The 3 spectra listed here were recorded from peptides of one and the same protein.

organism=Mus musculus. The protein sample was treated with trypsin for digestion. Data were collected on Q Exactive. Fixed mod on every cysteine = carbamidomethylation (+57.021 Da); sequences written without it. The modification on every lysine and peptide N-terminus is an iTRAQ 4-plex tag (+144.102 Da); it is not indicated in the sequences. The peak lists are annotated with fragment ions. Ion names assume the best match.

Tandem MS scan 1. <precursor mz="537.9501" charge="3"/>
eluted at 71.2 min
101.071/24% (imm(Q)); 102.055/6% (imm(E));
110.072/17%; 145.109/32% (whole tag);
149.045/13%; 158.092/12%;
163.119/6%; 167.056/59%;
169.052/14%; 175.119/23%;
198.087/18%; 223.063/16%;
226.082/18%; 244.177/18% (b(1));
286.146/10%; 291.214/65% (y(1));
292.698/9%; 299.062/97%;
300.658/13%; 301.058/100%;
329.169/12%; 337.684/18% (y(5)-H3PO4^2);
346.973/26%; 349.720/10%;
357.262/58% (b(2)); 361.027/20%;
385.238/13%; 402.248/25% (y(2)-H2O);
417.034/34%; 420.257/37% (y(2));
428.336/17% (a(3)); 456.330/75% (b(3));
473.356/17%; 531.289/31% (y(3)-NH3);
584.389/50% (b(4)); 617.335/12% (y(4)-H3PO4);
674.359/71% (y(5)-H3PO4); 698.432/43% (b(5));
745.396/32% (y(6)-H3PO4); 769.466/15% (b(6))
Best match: VLVQNAAGS[Phospho]QEK (99%)

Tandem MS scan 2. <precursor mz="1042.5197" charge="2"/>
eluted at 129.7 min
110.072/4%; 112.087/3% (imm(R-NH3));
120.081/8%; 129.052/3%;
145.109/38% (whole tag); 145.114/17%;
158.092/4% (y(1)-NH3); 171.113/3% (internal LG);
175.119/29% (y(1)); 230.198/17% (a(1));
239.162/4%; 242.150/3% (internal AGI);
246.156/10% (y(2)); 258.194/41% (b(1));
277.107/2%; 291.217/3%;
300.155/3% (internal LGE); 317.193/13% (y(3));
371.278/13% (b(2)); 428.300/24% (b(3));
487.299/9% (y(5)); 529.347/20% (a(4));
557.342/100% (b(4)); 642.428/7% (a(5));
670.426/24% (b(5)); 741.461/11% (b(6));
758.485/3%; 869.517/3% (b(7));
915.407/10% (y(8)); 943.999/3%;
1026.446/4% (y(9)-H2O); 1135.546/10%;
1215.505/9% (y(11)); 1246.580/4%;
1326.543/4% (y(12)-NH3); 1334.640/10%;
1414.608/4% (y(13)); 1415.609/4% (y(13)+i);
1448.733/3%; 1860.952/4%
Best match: LLGEIAQGNENY[Phospho]AGIAAR (99%)

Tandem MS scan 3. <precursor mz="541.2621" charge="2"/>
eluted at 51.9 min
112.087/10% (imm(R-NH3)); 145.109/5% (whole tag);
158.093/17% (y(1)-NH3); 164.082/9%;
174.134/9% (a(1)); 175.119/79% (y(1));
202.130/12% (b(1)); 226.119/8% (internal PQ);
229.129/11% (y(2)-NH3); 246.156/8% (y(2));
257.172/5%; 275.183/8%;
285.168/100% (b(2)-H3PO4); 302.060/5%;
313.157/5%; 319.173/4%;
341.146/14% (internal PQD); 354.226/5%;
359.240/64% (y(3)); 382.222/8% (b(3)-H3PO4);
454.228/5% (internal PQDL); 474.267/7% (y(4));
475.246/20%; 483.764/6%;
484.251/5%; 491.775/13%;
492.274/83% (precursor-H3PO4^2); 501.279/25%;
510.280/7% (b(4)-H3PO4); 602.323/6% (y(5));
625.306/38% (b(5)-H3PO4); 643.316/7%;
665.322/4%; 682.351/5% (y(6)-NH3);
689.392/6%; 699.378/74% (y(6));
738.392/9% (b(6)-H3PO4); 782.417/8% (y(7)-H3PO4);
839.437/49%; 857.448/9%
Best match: GT[Phospho]PQDLAR (99%)

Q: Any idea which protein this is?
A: Talin-1 (Tln1, P26039).